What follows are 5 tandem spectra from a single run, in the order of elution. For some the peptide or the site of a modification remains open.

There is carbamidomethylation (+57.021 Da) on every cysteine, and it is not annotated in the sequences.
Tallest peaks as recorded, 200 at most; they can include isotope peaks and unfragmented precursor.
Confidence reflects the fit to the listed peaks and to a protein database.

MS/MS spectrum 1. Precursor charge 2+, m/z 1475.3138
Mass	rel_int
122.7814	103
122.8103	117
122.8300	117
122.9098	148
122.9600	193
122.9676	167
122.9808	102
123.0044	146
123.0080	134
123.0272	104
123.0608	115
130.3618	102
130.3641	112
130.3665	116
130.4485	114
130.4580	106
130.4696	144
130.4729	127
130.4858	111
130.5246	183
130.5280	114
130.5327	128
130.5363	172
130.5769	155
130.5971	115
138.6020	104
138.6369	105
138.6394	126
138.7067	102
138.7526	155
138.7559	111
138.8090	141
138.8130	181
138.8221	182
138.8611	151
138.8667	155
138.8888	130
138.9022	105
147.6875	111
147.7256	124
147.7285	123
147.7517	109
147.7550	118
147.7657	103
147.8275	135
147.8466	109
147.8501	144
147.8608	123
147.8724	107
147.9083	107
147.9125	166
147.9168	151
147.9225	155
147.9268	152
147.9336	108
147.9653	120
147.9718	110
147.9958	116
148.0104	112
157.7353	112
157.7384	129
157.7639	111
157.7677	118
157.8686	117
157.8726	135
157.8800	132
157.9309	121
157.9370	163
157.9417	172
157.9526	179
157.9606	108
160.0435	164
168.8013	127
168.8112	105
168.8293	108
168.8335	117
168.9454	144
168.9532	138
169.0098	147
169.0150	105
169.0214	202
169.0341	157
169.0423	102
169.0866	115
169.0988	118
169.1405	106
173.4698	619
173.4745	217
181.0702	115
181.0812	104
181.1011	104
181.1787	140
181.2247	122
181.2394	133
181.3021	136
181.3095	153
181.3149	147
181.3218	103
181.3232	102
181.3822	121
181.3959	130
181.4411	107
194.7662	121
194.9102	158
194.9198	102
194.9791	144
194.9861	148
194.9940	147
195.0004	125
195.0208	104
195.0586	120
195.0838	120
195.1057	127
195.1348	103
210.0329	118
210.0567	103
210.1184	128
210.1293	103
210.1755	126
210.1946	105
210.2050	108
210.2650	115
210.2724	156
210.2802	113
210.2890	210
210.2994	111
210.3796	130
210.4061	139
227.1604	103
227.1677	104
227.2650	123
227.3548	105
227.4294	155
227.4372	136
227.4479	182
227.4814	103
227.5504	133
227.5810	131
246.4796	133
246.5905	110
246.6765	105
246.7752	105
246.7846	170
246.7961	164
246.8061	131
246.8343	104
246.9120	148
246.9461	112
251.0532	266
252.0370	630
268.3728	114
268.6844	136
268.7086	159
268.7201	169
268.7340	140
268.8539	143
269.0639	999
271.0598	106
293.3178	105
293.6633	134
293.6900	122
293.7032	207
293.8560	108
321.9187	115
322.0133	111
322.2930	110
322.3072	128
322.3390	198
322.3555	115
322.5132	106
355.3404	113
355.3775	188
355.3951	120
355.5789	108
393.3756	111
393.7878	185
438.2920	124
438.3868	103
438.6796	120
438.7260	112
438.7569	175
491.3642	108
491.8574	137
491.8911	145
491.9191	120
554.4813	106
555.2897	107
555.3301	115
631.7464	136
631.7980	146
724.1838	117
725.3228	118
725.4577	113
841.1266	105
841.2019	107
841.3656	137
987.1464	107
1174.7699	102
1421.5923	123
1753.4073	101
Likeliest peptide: unknown

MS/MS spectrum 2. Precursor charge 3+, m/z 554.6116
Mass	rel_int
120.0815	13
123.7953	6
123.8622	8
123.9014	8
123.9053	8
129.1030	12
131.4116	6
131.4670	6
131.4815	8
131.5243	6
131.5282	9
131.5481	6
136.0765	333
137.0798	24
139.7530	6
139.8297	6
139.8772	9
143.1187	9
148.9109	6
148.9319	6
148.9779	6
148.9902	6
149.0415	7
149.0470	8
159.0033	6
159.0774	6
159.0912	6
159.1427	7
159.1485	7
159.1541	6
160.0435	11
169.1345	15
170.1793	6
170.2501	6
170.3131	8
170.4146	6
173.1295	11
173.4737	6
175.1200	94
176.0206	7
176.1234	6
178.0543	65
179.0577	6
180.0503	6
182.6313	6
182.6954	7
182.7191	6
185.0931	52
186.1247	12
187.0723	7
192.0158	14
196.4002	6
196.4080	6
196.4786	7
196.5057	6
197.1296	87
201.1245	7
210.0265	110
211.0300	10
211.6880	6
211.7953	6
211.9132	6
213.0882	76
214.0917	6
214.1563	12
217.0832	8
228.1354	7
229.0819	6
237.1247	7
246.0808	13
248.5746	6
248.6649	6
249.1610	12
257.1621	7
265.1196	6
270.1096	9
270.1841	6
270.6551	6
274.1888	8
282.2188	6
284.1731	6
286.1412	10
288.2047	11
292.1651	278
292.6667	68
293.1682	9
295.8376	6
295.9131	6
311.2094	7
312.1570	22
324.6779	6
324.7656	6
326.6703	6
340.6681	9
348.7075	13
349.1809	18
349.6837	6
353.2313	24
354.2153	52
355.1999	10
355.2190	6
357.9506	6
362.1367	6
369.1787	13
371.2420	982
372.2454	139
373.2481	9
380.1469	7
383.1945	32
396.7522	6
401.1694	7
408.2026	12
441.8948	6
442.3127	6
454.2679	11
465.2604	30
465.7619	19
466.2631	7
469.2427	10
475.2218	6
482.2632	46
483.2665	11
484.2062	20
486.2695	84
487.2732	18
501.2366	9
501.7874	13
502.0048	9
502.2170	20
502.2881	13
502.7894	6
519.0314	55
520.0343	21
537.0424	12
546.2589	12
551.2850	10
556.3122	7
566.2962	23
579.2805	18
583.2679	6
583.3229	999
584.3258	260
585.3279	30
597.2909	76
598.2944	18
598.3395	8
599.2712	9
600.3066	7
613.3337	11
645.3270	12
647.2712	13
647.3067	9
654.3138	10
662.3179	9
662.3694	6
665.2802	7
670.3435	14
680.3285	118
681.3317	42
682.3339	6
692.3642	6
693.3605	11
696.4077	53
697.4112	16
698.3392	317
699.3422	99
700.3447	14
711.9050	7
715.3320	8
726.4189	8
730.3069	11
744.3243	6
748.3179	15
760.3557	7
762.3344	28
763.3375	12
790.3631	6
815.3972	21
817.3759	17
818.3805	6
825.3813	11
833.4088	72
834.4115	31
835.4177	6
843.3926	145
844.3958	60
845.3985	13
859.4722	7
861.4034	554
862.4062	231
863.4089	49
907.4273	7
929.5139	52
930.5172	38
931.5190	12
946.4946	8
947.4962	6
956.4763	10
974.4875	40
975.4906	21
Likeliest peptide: unknown

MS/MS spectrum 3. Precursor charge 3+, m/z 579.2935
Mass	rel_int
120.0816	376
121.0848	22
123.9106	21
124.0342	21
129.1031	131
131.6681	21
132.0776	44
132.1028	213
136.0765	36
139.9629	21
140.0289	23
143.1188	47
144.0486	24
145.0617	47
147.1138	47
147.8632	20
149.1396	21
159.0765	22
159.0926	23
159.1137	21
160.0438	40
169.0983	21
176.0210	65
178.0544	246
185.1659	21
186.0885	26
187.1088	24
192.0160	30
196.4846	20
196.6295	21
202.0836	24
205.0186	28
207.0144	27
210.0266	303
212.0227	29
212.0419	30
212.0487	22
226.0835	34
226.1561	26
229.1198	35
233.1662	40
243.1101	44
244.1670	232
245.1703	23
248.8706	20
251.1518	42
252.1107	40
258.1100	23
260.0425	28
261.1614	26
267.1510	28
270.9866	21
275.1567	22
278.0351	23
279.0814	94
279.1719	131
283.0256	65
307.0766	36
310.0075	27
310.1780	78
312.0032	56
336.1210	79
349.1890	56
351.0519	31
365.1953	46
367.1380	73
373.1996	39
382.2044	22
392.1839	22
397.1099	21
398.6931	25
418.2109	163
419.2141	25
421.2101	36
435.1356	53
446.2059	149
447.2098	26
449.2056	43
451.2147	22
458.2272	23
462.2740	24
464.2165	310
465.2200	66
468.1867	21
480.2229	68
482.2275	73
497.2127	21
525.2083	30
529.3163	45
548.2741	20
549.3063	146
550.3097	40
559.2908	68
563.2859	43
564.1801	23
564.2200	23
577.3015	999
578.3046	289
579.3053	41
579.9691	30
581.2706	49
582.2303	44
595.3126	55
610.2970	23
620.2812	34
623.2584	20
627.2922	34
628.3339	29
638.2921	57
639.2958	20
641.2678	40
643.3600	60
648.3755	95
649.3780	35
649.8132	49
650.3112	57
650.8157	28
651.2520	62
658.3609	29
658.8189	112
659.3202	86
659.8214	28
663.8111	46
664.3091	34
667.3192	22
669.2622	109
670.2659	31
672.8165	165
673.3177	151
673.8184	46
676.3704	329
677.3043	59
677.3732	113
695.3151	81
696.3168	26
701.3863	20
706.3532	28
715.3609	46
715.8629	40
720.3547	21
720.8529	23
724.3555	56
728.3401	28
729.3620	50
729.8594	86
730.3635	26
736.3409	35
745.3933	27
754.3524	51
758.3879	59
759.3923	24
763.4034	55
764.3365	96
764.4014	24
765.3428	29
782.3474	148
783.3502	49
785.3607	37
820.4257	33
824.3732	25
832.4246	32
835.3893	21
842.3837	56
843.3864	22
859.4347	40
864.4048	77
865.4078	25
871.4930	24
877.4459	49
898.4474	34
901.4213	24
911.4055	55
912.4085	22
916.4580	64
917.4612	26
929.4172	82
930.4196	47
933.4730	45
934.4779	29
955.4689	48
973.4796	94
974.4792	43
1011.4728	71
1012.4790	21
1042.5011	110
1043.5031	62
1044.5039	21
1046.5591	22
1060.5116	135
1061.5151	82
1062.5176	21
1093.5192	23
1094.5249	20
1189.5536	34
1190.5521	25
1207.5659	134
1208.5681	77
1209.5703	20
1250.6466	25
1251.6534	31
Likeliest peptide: not identified

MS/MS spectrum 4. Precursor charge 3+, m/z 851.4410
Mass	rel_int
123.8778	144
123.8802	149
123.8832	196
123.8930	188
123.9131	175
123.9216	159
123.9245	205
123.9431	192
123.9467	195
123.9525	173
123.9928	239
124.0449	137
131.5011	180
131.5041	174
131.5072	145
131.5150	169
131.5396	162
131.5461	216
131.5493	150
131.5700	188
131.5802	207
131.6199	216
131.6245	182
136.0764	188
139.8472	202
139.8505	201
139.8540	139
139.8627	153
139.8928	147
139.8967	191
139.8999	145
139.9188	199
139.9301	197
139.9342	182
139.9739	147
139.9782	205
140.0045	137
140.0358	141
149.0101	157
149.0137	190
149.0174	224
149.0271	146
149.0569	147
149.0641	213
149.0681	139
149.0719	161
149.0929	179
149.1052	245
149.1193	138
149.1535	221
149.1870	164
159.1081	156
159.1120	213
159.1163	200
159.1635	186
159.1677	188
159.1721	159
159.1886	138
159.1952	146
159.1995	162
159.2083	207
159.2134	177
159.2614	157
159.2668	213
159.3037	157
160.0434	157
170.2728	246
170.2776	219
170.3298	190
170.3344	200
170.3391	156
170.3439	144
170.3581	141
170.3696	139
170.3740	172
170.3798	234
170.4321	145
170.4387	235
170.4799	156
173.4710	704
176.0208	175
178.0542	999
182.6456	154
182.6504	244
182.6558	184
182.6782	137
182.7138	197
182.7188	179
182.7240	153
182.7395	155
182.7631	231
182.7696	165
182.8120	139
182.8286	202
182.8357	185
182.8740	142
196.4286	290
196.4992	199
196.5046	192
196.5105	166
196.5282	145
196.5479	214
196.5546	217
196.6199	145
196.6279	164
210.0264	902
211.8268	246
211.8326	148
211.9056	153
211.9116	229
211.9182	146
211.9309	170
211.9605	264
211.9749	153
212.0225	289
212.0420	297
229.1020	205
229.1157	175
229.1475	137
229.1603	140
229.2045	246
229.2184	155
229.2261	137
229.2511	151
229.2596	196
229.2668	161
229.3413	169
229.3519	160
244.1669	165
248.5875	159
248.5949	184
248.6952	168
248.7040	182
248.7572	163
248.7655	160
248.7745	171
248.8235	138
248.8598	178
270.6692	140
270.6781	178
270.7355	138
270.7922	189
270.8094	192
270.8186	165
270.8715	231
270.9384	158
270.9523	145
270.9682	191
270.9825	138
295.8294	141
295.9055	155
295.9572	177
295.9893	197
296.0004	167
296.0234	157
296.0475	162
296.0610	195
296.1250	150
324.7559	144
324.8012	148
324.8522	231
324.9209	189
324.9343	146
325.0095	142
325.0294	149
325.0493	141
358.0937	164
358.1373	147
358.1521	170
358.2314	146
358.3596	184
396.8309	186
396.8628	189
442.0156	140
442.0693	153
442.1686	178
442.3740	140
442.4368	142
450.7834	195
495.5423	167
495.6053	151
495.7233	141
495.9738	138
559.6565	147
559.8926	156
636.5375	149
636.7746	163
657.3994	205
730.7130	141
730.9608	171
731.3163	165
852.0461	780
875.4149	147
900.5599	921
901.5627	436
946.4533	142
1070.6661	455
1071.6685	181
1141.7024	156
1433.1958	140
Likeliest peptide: no reliable match

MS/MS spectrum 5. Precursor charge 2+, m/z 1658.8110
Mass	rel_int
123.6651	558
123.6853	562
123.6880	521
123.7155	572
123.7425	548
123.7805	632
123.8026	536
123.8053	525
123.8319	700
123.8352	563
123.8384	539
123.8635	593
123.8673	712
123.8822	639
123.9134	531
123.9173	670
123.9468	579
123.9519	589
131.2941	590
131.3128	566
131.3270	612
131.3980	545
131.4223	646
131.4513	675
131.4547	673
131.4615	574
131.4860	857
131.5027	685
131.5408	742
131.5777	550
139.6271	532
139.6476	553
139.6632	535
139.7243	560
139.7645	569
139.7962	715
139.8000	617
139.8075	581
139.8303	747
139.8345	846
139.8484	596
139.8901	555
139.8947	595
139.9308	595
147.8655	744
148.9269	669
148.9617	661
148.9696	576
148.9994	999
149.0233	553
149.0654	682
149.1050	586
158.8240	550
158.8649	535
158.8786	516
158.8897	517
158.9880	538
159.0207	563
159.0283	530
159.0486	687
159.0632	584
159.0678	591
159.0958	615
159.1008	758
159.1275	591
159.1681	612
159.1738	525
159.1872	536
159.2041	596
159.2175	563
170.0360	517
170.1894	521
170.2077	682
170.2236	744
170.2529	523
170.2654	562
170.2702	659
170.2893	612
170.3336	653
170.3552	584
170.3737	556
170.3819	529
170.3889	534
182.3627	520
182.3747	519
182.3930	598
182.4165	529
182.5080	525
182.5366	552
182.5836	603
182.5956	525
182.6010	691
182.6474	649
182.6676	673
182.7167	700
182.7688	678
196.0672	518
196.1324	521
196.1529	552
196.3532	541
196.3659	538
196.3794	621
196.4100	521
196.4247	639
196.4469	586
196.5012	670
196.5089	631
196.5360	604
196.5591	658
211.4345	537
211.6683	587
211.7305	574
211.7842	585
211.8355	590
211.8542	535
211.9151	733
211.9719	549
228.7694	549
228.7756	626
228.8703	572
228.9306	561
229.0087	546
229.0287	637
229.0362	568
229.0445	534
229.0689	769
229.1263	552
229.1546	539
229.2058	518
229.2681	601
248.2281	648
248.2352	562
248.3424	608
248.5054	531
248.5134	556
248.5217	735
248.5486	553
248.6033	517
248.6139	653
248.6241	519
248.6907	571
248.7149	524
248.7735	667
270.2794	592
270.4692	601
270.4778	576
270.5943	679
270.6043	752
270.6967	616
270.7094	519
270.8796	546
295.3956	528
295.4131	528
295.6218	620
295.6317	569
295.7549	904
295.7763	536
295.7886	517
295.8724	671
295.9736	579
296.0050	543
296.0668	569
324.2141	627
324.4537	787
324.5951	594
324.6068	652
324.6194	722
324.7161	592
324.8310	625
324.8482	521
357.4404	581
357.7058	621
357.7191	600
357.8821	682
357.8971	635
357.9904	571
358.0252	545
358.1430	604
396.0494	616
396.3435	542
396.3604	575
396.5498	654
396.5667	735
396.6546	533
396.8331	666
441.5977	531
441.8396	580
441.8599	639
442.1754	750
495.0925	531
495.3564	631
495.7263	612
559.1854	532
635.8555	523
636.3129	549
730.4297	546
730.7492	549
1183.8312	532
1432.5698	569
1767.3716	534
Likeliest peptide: none found

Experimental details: The sample was prepared from Candidatus Kuenenia stuttgartensis. French press lysis, SEC (Superdex 200, 100 mM ammonium bicarbonate), GAPDH internal standard, DTT/IAA, trypsin digestion, C18 desalting, nano-LC-MS/MS on Orbitrap Fusion, 60 min gradient. Experimental condition: run type: fraction series; strain: CSTR1; material: cell extract; extract: size exclusion fraction F18 (0.5 mL); fraction: F18. The proteins had been digested by trypsin. MS/MS on Orbitrap Fusion, fragmentation by HCD.